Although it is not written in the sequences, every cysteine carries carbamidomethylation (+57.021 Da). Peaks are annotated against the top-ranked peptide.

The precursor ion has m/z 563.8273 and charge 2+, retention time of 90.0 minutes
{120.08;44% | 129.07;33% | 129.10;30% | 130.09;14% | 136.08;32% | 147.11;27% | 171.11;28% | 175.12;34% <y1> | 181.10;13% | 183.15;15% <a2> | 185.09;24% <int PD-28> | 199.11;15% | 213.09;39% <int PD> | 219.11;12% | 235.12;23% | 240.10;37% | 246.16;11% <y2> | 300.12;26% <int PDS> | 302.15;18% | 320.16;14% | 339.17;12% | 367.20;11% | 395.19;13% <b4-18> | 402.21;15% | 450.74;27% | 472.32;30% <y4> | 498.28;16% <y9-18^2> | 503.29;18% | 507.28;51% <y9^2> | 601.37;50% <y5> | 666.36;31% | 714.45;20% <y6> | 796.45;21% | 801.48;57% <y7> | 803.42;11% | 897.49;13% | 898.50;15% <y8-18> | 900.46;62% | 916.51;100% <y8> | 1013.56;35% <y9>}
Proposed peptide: LPDSIELIAR
Confidence: 99%
Elemental formula: C50H87N13O16
Calculated mass: 1125.6394 Da
Error: +0.6 ppm
Intensity explained: 49%
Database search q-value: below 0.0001
Taxon: Cupriavidus metallidurans
Neutral mass: 1125.640 Da

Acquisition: The sample was sourced from Cupriavidus metallidurans CH34. Recorded for this sample: medium: Tris-buffered mineral salt medium with sodium gluconate. Proteins were subjected to digestion with trypsin. Instrument and fragmentation method: Orbitrap Exploris 480, HCD.